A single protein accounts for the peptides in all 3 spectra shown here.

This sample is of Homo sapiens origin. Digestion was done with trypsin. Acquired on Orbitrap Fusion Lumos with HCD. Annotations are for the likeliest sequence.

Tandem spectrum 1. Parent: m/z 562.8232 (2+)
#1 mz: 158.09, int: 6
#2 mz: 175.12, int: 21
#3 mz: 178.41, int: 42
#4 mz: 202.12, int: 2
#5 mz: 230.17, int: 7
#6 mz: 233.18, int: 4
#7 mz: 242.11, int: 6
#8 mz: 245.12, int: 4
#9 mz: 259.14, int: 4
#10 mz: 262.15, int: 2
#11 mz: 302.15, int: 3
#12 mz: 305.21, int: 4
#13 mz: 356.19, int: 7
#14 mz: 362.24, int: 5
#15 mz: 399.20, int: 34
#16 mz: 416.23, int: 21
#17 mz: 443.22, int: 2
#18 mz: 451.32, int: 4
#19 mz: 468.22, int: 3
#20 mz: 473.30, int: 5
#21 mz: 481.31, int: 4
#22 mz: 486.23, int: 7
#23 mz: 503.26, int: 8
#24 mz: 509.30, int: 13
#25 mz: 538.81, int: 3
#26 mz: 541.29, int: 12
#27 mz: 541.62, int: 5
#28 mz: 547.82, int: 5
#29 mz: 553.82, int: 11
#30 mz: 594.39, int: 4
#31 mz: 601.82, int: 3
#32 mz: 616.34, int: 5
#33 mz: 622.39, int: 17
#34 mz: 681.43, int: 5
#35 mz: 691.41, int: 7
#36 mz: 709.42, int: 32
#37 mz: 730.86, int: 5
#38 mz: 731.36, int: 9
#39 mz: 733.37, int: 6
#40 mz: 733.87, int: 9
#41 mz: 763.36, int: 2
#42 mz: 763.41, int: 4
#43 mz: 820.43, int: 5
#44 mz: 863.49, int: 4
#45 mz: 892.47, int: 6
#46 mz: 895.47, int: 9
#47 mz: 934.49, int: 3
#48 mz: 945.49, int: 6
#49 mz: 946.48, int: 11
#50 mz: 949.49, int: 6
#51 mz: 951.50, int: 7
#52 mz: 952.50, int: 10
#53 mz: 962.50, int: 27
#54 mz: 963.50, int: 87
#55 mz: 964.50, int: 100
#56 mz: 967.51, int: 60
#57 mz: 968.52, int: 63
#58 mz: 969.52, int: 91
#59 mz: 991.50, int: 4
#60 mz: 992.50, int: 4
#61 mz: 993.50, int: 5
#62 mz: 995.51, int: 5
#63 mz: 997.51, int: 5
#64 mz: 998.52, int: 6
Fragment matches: y(4)-NH3 at 399.20 | b(4) at 709.42 | y(1) at 175.12 | y(4) at 416.23 | b(3) at 622.39 | b(2) at 509.30 | prec-H2O 2+ at 553.82 | y(5) at 503.26 | b(4)-H2O at 691.41 | y(5)-NH3 at 486.23 | y(1)-NH3 at 158.09 | internal-SPG at 242.11 | b(1) at 362.24 | a(4) at 681.43 | y(6) at 616.34 | b(6) at 863.49 | cleaved tag at 305.21 | y(7) at 763.41 | y(2)-NH3 at 245.12 | a(2) at 481.31 | a(3) at 594.39 | y(3)-NH3 at 302.15 | y(2) at 262.15
Peptide call: (+304.21)-GFLSPGSR [high, 99%]

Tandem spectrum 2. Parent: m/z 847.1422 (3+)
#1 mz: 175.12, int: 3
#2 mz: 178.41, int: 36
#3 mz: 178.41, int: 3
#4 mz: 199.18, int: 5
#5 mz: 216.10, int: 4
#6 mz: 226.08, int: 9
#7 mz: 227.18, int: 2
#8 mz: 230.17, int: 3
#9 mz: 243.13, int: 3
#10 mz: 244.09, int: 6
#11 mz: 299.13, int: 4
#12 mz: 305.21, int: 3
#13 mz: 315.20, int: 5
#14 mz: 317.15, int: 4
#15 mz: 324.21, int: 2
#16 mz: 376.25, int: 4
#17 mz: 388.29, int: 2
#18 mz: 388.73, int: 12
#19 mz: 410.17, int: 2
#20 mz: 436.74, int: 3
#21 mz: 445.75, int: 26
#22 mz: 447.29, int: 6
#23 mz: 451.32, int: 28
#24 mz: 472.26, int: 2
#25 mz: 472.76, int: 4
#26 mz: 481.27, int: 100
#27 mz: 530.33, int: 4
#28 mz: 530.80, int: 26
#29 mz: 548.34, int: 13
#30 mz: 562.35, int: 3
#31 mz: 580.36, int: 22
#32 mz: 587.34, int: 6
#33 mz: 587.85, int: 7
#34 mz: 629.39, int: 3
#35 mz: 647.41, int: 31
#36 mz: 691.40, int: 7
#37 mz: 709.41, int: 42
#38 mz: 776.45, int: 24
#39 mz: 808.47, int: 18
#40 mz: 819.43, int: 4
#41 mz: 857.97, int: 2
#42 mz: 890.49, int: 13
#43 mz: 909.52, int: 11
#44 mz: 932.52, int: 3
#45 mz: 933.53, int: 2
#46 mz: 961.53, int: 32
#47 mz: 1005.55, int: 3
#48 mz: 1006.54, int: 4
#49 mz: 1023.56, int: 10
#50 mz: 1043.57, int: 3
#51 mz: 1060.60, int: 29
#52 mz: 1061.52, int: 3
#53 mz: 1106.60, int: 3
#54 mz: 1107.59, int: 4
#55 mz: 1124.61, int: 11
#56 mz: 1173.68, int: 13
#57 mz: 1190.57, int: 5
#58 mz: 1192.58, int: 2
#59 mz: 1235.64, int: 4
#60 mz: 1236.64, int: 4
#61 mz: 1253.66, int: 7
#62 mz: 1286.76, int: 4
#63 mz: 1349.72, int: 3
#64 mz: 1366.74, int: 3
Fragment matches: y(3) at 709.41 | b(7) at 961.53 | b(4) at 647.41 | b(8) at 1060.60 | y(1) at 451.32 | b(5) at 776.45 | y(2) at 580.36 | y(4) at 808.47 | b(3) at 548.34 | b(9) at 1173.68 | b(6) at 890.49 | y(5) at 909.52 | y(7) at 1124.61 | y(6) at 1023.56 | internal-EN-H2O at 226.08 | y(3)-H2O at 691.40 | y(8) at 1253.66 | internal-EN at 244.09 | b(2) at 447.29 | internal-LL-CO at 199.18 | b(3)-H2O at 530.33 | internal-TNT-H2O at 299.13 | b(10) at 1286.76 | y(8)-H2O isotope at 1236.64 | b(1) at 376.25 | y(7)-NH3 at 1107.59 | y(6)-NH3 at 1006.54 | internal-TN at 216.10 | y(8)-H2O at 1235.64 | internal-TNT at 317.15 | cleaved tag at 305.21 | y(9) at 1366.74 | y(2)-H2O at 562.35 | y(7)-H2O at 1106.60 | y(6)-H2O at 1005.55 | internal-LE at 243.13 | b(4)-H2O at 629.39 | y(9)-NH3 at 1349.72 | b(8)-NH3 at 1043.57 | internal-LL at 227.18 | a(7) at 933.53
Peptide call: (+304.21)-AATVENAVLLETNTVEEK(+304.21) [high, 99%]

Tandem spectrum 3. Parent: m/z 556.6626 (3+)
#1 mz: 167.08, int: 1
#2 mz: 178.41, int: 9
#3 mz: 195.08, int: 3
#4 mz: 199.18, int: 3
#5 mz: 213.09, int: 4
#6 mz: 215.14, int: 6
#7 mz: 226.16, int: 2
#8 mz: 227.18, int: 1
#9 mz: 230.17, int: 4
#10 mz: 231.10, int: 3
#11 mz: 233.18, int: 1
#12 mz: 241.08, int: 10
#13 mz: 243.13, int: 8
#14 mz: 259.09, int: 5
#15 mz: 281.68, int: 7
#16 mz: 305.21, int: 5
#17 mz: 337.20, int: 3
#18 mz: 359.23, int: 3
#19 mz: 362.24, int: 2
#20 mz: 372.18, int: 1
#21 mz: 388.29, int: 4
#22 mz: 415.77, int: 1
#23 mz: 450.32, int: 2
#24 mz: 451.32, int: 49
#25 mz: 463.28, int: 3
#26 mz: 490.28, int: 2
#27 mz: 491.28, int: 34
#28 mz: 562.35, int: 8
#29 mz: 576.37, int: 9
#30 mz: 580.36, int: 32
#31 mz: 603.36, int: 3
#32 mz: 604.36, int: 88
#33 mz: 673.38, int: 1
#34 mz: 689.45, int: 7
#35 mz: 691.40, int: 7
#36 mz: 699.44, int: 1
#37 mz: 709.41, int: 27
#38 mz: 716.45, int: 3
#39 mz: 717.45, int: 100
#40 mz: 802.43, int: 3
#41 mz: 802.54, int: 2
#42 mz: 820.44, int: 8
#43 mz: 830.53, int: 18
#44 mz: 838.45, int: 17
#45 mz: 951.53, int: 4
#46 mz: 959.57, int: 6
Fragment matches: b(4) at 717.45 | b(3) at 604.36 | y(1) at 451.32 | b(2) at 491.28 | y(2) at 580.36 | y(3) at 709.41 | b(5) at 830.53 | y(4) at 838.45 | internal-EE-H2O at 241.08 | a(3) at 576.37 | internal-EI at 243.13 | y(2)-H2O at 562.35 | y(4)-H2O at 820.44 | y(2)-H2O 2+ at 281.68 | a(4) at 689.45 | y(3)-H2O at 691.40 | internal-EI-CO at 215.14 | b(6) at 959.57 | internal-EE at 259.09 | cleaved tag at 305.21 | y(5) at 951.53 | internal-EE-CO at 231.10 | internal-IL-CO at 199.18 | a(2) at 463.28 | b(1) at 362.24 | y(1) 2+ at 226.16 | a(5) at 802.54 | internal-IL at 227.18 | internal-LEE at 372.18 | b(4)-H2O at 699.44
Peptide call: (+304.21)-GEILLEEEK(+304.21) [high, 99%]

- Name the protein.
  Telomere-associated protein RIF1 (RIF1, Q5UIP0).